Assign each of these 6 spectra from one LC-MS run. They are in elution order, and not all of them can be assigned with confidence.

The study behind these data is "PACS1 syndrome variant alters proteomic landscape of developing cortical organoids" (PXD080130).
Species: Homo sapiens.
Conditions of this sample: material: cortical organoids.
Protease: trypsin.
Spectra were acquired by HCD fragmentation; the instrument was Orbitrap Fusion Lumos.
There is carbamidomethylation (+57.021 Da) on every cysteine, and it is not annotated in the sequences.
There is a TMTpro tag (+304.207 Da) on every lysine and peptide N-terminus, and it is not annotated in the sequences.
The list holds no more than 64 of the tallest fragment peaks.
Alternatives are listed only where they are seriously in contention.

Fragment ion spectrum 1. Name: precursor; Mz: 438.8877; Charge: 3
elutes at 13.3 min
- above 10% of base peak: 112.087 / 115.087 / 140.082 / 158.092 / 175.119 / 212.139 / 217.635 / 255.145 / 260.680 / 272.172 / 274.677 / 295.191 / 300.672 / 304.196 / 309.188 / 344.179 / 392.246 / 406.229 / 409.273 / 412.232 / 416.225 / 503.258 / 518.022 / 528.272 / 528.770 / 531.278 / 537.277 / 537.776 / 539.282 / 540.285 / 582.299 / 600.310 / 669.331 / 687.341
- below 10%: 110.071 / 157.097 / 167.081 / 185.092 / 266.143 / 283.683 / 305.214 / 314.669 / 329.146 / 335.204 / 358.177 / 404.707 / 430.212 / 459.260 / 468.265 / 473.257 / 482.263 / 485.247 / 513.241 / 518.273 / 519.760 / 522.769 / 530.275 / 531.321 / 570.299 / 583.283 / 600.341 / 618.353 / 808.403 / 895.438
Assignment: SRS(ph)PSGSPR
Assignment confidence: almost certain, 99%
Annotation: y1 (175.119); y2 (272.172); y4 (416.225); y5 (503.258); y6 (600.310); b1 (392.246); b2^2 (274.677); b3^2 (358.177); y1-17 (158.092); y2-17 (255.145); y5-18 (485.247); y6-18 (582.299); y6-17 (583.283); y7-98 (669.331); b2-17 (531.321); b3-98^2 (309.188); b7-98^2 (473.257); b7-18^2 (513.241); p-98^3 (406.229); internal PS-28 (157.097); internal PS-18 (167.081); internal PS (185.092); internal PSGS (329.146); imm R-17 (112.087); whole tag (305.214)

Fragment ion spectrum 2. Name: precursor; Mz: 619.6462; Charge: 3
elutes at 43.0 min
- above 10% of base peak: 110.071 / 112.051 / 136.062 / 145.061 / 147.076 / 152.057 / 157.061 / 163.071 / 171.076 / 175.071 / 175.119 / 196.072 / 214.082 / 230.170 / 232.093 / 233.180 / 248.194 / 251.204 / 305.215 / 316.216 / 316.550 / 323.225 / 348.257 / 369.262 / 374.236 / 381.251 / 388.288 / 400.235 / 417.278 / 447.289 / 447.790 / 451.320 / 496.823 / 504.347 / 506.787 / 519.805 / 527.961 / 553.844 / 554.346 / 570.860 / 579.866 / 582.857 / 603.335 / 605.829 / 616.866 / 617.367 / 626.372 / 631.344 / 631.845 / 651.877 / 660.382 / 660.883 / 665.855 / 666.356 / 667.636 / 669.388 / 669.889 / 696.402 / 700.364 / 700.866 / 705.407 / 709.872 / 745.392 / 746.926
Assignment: KSS(ph)VNGSSATSSG
Assignment confidence: more likely than not, 75%
Alternatives: KS(ph)SVNGSSATSSG [less likely, 25%]
Too few site-determining ions to place the modification firmly.
Annotation (best match): y2 (163.071); b1^2 (369.262); b6^2 (631.344); y2-18 (145.061); y3-18 (232.093); b3-98^2 (447.289); b4-98^2 (496.823); b5-98^2 (553.844); b7-18^2 (665.855); b7-17^2 (666.356); b8-98^2 (669.388); b8-17^2 (709.872); b9-17^2 (745.392); whole tag (305.215); b5-98^2 M+1 (554.346); b6^2 M+1 (631.845); b8-98^2 M+1 (669.889)

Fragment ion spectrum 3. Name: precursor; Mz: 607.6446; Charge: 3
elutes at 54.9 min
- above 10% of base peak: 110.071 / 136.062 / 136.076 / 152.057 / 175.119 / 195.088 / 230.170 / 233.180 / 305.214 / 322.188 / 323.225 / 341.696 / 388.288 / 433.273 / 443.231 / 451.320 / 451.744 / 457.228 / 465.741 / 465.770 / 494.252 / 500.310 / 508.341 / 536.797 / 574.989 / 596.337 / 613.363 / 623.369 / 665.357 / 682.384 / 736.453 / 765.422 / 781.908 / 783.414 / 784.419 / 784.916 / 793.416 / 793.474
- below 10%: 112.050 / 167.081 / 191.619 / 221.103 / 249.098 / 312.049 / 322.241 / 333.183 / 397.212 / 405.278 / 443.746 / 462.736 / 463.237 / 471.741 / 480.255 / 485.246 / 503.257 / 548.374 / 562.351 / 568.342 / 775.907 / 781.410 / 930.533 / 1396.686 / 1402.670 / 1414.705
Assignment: QYS(ph)QHGLDGK
Assignment confidence: almost certain, 99%
Annotation: y1 (451.320); y2 (508.341); y3 (623.369); y4 (736.453); y5 (793.474); y6 (930.533); y6^2 (465.770); b1 (433.273); b2 (596.337); b3-98 (665.357); b4-98 (793.416); b5-98^2 (465.741); b6-98^2 (494.252); a1 (405.278); a2 (568.342); p-98^3 (574.989); internal HG (195.088); imm H (110.071); imm Y (136.076); whole tag (305.214)

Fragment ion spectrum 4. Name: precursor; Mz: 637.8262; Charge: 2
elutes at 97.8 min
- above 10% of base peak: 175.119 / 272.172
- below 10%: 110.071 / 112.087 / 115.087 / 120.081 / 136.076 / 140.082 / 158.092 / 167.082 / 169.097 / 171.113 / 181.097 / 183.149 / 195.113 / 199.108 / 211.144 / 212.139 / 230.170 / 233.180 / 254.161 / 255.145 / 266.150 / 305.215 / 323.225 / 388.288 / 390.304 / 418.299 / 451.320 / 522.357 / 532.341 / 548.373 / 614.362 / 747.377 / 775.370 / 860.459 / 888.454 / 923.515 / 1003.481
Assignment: LNY(ph)LDPR
Assignment confidence: almost certain, 99%
Annotation: y1 (175.119); y2 (272.172); b1 (418.299); b2 (532.341); b3 (775.370); b4 (888.454); b5 (1003.481); y1-17 (158.092); y2-18 (254.161); y2-17 (255.145); a1 (390.304); a3 (747.377); a4 (860.459); imm R-17 (112.087); imm Y (136.076); whole tag (305.215)

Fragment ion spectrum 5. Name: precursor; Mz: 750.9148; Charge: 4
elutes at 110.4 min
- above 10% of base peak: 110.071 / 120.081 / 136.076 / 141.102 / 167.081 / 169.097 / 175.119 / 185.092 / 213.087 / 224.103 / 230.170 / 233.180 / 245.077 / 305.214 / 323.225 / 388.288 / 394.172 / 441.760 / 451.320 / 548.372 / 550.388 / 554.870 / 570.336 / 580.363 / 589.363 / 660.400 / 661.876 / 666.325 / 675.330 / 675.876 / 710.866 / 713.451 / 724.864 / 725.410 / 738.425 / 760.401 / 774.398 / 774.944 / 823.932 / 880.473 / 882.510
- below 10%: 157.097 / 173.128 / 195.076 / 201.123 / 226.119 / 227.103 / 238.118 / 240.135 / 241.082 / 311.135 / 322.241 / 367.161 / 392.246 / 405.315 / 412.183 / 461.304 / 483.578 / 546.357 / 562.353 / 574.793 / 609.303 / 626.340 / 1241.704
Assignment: SPRPAS(ph)PASNVVVLPSGSTVYVK
Assignment confidence: almost certain, 98%
Annotation: y1 (451.320); y2 (550.388); y3 (713.451); y9 (1241.704); b1 (392.246); b8^2 (574.793); b10^2 (675.330); b11^2 (724.864); b12^2 (774.398); b13^2 (823.932); b14^2 (880.473); b6-98 (882.510); b6-98^2 (441.760); b9-18^2 (609.303); b10-98^2 (626.340); b10-18^2 (666.325); b11-98^2 (675.876); b12-98^2 (725.410); b13-98^2 (774.944); a2 (461.304); internal PA-28 (141.102); internal PS-28 (157.097); internal PS-18 (167.081); internal PA (169.097); internal TV-28 (173.128); internal PS (185.092); internal TV (201.123); imm Y (136.076); whole tag (305.214)

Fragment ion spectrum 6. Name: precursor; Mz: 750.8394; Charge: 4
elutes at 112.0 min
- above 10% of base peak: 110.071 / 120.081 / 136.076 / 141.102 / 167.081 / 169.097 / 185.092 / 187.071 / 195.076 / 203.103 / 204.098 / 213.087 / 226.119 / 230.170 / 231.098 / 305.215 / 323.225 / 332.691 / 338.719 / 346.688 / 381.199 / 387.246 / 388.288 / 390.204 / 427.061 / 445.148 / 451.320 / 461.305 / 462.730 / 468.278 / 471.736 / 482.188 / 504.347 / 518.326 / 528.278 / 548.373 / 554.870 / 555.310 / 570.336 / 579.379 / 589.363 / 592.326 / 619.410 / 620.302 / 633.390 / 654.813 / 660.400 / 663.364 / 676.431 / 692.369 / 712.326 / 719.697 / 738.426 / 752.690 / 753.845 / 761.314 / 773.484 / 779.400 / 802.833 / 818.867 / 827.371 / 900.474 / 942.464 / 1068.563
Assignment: YSHSYLS(ph)DS(ph)DTEAKLTETNA
Assignment confidence: about even, 45%
Alternatives: YSHSYLS(ph)DSDTEAKLTET(ph)NA [less likely, 10%]; YSHSYLS(ph)DSDTEAKLT(ph)ETNA [less likely, 10%]; YSHSYLS(ph)DSDT(ph)EAKLTETNA [less likely, 5%]; another sequence or form [less likely, 30%]
Too few site-determining ions to place the modification firmly.
Annotation (best match): y2 (204.098); b1 (468.278); b2 (555.310); b3 (692.369); b3^2 (346.688); b4 (779.400); b4^2 (390.204); b5 (942.464); b5^2 (471.736); b6^2 (528.278); y2-17 (187.071); b4-18^2 (381.199); b5-18^2 (462.730); b8-98^2 (620.302); b10-98^2 (761.314); internal EAK (633.390); imm H (110.071); imm Y (136.076); whole tag (305.215)